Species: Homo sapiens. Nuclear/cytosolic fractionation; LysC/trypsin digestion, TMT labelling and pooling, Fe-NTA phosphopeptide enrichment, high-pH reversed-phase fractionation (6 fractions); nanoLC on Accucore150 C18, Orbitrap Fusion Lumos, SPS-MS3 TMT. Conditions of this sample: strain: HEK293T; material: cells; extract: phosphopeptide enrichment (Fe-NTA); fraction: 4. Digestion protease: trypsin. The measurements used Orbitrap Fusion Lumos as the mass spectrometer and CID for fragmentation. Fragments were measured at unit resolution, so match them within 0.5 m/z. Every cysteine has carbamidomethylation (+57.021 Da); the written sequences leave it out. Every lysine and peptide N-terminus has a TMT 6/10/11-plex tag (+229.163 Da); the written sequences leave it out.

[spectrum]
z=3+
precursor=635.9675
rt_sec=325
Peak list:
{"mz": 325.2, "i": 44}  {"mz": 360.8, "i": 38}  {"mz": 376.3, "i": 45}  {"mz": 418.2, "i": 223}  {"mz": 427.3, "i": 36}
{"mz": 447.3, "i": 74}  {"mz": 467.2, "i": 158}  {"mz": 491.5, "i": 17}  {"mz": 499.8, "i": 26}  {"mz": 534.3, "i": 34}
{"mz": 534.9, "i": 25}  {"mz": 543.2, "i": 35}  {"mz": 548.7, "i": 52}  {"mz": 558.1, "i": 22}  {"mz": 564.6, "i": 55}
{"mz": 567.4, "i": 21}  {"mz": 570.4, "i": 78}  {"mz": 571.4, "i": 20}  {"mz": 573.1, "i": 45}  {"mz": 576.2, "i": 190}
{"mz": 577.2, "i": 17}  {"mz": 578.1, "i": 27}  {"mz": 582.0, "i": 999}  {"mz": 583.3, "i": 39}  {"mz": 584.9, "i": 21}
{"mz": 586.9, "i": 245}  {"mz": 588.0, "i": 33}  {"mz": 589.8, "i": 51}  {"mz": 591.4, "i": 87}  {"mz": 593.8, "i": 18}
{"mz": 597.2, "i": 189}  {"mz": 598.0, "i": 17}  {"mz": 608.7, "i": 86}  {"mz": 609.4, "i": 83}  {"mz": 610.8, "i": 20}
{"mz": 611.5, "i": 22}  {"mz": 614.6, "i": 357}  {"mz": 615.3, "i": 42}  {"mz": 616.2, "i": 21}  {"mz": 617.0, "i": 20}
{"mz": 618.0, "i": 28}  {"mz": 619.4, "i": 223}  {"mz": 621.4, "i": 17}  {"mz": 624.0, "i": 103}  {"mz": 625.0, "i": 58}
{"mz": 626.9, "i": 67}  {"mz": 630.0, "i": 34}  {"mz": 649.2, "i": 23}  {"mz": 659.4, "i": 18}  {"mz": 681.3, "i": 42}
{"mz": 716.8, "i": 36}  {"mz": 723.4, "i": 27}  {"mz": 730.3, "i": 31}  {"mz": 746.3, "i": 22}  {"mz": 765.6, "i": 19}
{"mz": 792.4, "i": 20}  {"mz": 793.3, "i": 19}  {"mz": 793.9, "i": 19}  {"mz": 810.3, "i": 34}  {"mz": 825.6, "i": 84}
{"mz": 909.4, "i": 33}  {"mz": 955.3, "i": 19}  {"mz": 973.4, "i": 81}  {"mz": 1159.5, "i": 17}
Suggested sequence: HRGS(ph)ADYSM(ox)EAK, 0.99
Modified residues: phosphorylation on S4 and oxidation on M9 | Elemental formula: C71[13C]8H127N20[15N]2O28PS | Theoretical neutral mass: 1904.8858 Da | Share of listed intensity explained: 32% | Organism: Homo sapiens
Ions assigned: y9-H3PO4++ (614.6), b6-H3PO4++ (418.2), y3 (576.2), b6++ (467.2), y6 (973.4), y2 (447.3), b7++ (548.7), y1 (376.3), b4-H3PO4++ (325.2), b10-H3PO4++ (681.3), b5-H3PO4++ (360.8), b11-H3PO4++ (716.8), b8-H3PO4++ (543.2), y5 (810.3), y4 (723.4), b7-H3PO4++ (499.8), y5-H2O (792.4), y3 13C (577.2), y8 (1159.5)